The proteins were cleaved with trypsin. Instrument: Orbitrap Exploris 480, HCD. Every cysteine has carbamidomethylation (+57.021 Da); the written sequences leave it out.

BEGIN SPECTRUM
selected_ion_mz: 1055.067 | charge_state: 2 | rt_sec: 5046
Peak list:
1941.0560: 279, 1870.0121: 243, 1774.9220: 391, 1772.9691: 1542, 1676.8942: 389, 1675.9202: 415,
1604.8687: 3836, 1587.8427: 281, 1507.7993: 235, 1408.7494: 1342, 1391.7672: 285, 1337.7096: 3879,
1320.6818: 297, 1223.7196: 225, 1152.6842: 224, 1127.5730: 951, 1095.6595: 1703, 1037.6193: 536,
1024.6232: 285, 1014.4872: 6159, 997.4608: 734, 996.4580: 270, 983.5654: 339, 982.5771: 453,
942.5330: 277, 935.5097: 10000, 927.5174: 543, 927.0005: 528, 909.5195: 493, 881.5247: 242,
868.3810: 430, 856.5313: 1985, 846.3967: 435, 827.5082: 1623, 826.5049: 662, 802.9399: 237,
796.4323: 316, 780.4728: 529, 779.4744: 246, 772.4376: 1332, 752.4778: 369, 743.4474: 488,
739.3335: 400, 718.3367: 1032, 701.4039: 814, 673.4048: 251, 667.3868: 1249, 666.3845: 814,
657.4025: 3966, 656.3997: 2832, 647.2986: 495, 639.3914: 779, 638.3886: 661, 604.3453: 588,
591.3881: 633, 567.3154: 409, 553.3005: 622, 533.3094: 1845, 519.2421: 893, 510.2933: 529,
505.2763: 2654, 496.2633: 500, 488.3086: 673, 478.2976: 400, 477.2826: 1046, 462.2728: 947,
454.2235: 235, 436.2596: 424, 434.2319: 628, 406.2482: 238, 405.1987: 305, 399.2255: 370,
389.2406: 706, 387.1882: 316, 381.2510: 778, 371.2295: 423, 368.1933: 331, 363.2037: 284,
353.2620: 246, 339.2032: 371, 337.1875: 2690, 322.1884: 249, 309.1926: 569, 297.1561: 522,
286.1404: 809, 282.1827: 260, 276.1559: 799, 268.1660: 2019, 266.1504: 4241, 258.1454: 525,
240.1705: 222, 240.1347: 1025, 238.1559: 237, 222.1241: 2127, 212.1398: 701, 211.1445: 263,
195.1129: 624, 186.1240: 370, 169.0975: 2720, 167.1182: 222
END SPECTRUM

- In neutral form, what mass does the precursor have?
  The value is 2108.119 Da, the product of (m/z − 1.00728) and 2.

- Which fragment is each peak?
  167.1182 internal-PP-CO
169.0975 b2
195.1129 internal-PP
211.1445 internal-PI
212.1398 a3
222.1241 b3-H2O
240.1347 b3
258.1454 y2-H2O
266.1504 internal-PAP
268.1660 internal-APV
276.1559 y2
282.1827 internal-API
297.1561 internal-PAQ
309.1926 a4
337.1875 b4
339.2032 internal-APVA
363.2037 internal-PAPP
368.1933 internal-PAQA
381.2510 internal-VAPI
387.1882 y3-H2O
405.1987 y3
436.2596 internal-PAPVA
462.2728 internal-PPAPV
477.2826 a6
505.2763 b6
519.2421 y4
533.3094 internal-PPAPVA
591.3881 internal-PVAPII
647.2986 y5
673.4048 a8
701.4039 b8
718.3367 y6
772.4376 b9
802.9399 y15 2+
846.3967 y7
927.0005 y18-NH3 2+
935.5097 y18 2+
982.5771 b11
997.4608 y9-NH3
1014.4872 y9
1095.6595 b12
1127.5730 y10
1320.6818 y12-NH3
1337.7096 y12
1408.7494 y13
1587.8427 y15-NH3
1604.8687 y15
1675.9202 y16
1772.9691 y17
1870.0121 y18
1941.0560 y19

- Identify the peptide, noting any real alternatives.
  APAPPAPVAPIIPAQAQNEEK
Confidence in the match: 0.99

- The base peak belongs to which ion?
  The m/z 935.5097 peak is y18 2+, meaning the last 18 residues (PPAPVAPIIPAQAQNEEK), charge 2+.

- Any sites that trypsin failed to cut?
  No site was missed.